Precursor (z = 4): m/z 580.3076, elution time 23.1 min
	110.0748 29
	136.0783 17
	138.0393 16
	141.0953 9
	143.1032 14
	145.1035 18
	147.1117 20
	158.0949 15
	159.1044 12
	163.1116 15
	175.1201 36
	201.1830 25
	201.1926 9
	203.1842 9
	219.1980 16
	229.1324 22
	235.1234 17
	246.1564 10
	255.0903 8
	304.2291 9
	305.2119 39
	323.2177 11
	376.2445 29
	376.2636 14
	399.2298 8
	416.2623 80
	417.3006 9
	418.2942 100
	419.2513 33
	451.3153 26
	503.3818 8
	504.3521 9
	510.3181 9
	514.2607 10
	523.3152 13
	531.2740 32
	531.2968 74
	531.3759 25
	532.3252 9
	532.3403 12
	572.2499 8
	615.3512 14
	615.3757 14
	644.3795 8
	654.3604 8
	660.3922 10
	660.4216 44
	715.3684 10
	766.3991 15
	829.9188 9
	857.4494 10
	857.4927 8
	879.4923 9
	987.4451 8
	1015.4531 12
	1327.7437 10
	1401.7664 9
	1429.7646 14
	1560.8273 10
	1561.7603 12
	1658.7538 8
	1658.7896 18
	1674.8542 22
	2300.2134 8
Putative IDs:
  [iTRAQ8plex]-LLEPHYRDTMNIN[Deamidated]GLAR (99%)
Modified residues: an iTRAQ 8-plex tag on the N-terminus and deamidation on N13
Formula: C94[13C]7H164N29[15N]O30S
Monoisotopic mass: 2317.2156 Da
Explained intensity: 50%
Bonds covered: 11 of 16
Observed mass: 2317.201 Da
Ions assigned: y1 +R = 175.12, y2 +A = 246.16, y4 +GL = 416.26, y5 +N[Deamidated] = 531.30, y6 +I = 644.38, y13 = 1561.76, y14 +P = 1658.79, y14 2+ = 829.92, b1 +[iTRAQ8plex]-L = 418.29, b2 +L = 531.38, b3 +E = 660.42, b9 = 1429.76, b10 +M = 1560.83, b11 +N = 1674.85, b16 3+ = 715.37, y1-NH3 = 158.09, y2-NH3 = 229.13, y4-NH3 = 399.23, y5-NH3 = 514.26, a2 = 503.38, Y immonium = 136.08, whole tag = 305.21

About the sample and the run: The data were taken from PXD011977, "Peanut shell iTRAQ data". The origin of the sample is Arachis hypogaea. Experimental condition: run type: fraction series; material: shell; extract: high-pH reversed-phase peptide fraction; itraq channels: mixed treatment conditions. Digestion: trypsin. Acquisition instrument: TripleTOF 5600.